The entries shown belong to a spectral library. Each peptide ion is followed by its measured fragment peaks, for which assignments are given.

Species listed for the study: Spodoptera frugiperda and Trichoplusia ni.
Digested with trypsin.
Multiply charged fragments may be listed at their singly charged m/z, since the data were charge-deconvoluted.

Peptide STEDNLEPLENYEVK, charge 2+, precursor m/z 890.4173
129.102   8 y1-H2O, 130.086   8 y1-NH3, 136.076   12 immonium Y, 143.082   9, 147.113   15 y1, 161.092   10 a2, 171.077   25 b2-H2O, 183.149   8 int(PL-CO)
189.087   16 b2, 211.144   8 int(PL), 230.077   12 int(DN), 243.134   7 int(LE), 246.181   12 y2, 278.114   8 int(NY), 300.119   14 b3-H2O, 340.187   16 int(LEP)
341.109   12 int(EDN-H2O), 357.213   9 y3-H2O, 359.119   10 int(EDN), 407.156   10 int(ENY), 433.156   7 b4, 454.236   12, 512.162   13, 530.173   14 b5-NH3
538.289   12 y4, 589.299   7, 615.261   8, 617.295   12 int(PLENY), 625.247   7, 652.331   19 y5, 660.282   8 b6, 729.314   12
746.334   23 int(PLENYE), 781.373   14 y6, 845.402   10, 974.483   7 y8-NH3, 991.510   100 y8, 1102.541   16 y9-H2O, 1120.552   22 y9, 1233.633   8 y10
Certainty: firm, 99%